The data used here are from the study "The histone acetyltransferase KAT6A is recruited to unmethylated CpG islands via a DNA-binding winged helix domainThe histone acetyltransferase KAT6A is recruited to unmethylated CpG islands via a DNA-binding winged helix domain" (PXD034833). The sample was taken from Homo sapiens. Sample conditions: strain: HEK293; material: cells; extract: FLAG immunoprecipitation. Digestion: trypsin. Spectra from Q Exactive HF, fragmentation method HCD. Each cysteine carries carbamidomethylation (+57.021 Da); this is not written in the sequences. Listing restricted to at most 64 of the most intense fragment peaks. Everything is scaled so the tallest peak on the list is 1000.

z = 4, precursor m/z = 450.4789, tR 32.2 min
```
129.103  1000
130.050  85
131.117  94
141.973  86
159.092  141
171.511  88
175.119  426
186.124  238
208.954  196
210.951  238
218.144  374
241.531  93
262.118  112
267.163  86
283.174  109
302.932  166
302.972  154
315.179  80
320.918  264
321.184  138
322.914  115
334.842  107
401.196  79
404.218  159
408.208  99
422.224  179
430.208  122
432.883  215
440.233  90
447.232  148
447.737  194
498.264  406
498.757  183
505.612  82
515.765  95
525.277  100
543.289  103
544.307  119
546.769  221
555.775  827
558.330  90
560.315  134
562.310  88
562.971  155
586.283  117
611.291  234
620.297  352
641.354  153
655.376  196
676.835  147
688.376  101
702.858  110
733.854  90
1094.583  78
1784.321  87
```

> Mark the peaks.
y1+ at 175.119, b2+ at 186.124, b3-H2O+ at 315.179, y6++ at 404.218, b4-NH3+ at 430.208, b4+ at 447.232, y7++ at 447.737, y8++ at 498.264, b5-NH3+ at 543.289, y9-H2O++ at 546.769, y9++ at 555.775, b5+ at 560.315, y10-H2O++ at 611.291, y10++ at 620.297, y11++ at 676.835, y12++ at 733.854

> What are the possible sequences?
GKFNLEDTSHRTTHR (99%)